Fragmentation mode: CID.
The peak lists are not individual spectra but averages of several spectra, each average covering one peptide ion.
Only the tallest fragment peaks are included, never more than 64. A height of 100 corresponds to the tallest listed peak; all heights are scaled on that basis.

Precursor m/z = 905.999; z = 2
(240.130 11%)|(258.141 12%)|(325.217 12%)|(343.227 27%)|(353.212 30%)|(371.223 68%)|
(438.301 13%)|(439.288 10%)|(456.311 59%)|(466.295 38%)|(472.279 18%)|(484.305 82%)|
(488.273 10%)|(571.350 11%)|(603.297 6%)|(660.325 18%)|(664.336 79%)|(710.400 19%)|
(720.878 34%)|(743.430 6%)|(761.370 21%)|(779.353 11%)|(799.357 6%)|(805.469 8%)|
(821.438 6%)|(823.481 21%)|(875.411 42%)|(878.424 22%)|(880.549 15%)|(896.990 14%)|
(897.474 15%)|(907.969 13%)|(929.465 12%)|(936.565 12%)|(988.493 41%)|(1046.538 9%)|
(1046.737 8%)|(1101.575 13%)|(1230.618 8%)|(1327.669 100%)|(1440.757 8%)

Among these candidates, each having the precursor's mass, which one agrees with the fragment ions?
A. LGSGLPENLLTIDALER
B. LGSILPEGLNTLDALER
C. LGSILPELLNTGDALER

The answer is C, LGSILPELLNTGDALER. Matched b and y ions stand at 3 for A, 13 for B and 18 for C.

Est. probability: 0.99
Peak identities:
- 488.273: y4
- 603.297: y5
- 660.325: y6
- 761.370: y7
- 875.411: y8
- 988.493: y9
- 1101.575: y10
- 1230.618: y11
- 1327.669: y12
- 664.336: y12++
- 1440.757: y13
- 720.878: y13++
- 258.141: b3
- 371.223: b4
- 484.305: b5
- 710.400: b7
- 823.481: b8
- 936.565: b9
- 240.130: b3-H2O
- 353.212: b4-H2O
- 466.295: b5-H2O
- 805.469: b8-H2O
- 343.227: a4
- 456.311: a5
- 896.990: precursor-H2O++
- 897.474: precursor-NH3++